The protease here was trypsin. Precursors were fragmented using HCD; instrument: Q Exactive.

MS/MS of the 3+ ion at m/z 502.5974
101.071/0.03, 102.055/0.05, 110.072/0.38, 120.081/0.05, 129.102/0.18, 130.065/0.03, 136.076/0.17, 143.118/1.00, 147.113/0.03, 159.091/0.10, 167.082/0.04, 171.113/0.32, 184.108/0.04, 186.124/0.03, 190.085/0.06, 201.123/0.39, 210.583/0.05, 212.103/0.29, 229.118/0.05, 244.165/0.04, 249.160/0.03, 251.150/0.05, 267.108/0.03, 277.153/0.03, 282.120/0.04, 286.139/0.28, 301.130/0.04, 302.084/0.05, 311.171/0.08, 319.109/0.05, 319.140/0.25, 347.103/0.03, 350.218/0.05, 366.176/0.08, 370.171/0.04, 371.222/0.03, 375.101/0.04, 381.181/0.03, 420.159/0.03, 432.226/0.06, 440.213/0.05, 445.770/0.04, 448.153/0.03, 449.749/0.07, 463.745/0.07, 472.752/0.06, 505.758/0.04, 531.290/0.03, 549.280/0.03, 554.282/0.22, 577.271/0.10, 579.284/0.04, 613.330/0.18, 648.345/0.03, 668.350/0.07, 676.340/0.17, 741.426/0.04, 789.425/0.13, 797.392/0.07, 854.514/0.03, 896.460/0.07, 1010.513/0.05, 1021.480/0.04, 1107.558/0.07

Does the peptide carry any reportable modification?
None to report.

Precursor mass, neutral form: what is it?
Take the m/z, subtract 1.00728, multiply what remains by 3, and you get 1504.770 Da.

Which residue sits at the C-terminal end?
Y = tyrosine.

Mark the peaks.
a2 143.12; int(LD-28) 201.12; H immonium 110.07; b2 171.11; int(PN) 212.10; b3 286.14; y2 319.14; y9(2+) 554.28; Y immonium 136.08; int(PNVEHV) 676.34; int(PNVEH) 577.27; int(VEH) 366.18; int(PNV) 311.17; y5 668.35; y9 1107.56; y7 896.46; y6 797.39; y3 432.23; int(DIPN) 440.21; y8 1010.51; int(LD) 229.12; int(HVI) 350.22; int(IH) 251.15; E immonium 102.06; y2-18 301.13; y8(2+) 505.76; int(PN-28) 184.11; y4 531.29; int(EH) 267.11

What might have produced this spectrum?
GLDIPNVEHVIHY
Probability: 0.99

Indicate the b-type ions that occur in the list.
b2 and b3.

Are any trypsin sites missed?
Missed sites: 0.